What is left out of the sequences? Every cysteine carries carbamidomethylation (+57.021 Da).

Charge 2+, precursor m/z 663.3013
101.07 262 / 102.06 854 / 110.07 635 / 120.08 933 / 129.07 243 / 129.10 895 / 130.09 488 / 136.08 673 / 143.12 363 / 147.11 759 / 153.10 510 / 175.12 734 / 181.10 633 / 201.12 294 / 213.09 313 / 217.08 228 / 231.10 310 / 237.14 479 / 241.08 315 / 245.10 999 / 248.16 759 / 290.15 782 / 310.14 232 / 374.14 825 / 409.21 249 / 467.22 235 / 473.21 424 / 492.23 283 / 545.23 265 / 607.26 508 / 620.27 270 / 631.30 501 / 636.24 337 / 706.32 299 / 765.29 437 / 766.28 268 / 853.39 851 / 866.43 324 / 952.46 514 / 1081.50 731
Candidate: PM(+15.99)EVFVDDETK
Assignment confidence: 99%
Monoisotopic mass: 1324.5857 Da | Precursor error: +1.8 ppm | Protein: ATP-dependent RNA helicase DDX39A (DDX39A, O00148) | Measured neutral mass: 1324.588 Da | Stretches of unproven order: P1-M2, D8-E9
Peaks accounted for: {"y1": 147.11, "y2": 248.16, "y4": 492.23, "y5": 607.26, "y6": 706.32, "y7": 853.39, "y8": 952.46, "y9": 1081.50, "b2": 245.10, "b3": 374.14, "b4": 473.21, "b5": 620.27, "y1-18": 129.10, "y1-17": 130.09, "b2-64": 181.10, "b3-64": 310.14, "precursor-64(2+)": 631.30, "internal ET-18": 213.09, "internal ET": 231.10, "immonium E": 102.06, "immonium F": 120.08}

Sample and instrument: The origin of the sample is Homo sapiens. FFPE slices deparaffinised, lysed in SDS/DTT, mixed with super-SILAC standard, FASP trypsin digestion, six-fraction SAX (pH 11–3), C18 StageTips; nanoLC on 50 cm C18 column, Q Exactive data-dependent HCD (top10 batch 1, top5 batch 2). Recorded for this sample: material: formalin-fixed paraffin-embedded tumor tissue; clinical group: diffuse large B-cell lymphoma; mixed: patient tumor and super-SILAC cell line standard; extract: tryptic peptides, strong anion exchange fractionation. Method used for fragmentation: HCD.